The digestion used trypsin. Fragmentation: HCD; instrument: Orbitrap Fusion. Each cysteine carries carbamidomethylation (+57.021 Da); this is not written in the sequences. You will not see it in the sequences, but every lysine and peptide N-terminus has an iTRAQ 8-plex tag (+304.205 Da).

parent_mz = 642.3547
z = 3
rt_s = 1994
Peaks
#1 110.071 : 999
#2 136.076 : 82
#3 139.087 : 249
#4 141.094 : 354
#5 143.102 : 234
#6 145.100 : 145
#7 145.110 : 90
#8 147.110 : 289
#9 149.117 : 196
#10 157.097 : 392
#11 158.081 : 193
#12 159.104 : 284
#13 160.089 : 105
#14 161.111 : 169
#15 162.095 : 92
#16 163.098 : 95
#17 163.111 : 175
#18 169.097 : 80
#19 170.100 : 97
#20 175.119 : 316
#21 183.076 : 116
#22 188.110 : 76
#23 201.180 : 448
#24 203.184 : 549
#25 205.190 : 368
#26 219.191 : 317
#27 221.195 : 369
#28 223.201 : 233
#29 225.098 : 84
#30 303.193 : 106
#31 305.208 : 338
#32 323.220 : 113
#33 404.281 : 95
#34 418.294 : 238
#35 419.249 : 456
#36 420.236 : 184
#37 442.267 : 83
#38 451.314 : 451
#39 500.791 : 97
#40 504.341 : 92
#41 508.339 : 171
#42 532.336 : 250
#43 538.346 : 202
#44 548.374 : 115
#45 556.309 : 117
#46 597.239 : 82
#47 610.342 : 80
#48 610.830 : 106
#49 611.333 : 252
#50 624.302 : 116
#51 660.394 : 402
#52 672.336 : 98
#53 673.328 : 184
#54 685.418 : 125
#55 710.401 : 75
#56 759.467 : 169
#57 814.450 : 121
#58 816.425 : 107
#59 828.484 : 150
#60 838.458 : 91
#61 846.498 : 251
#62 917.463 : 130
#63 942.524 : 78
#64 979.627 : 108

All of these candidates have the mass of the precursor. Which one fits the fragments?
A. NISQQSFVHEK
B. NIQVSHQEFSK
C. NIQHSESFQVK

Which one? B, NIQVSHQEFSK. The b and y ions that match come to 3 for A, 11 for B and 4 for C.

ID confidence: secure, 99%
Assigned peaks: {"y1": 451.314, "y2": 538.346, "y3": 685.418, "y4": 814.450, "y5": 942.524, "b1": 419.249, "b2": 532.336, "b3": 660.394, "b4": 759.467, "b5": 846.498, "b7^2": 556.309, "b5-18": 828.484, "a2": 504.341, "imm. H": 110.071, "cleaved tag": 305.208}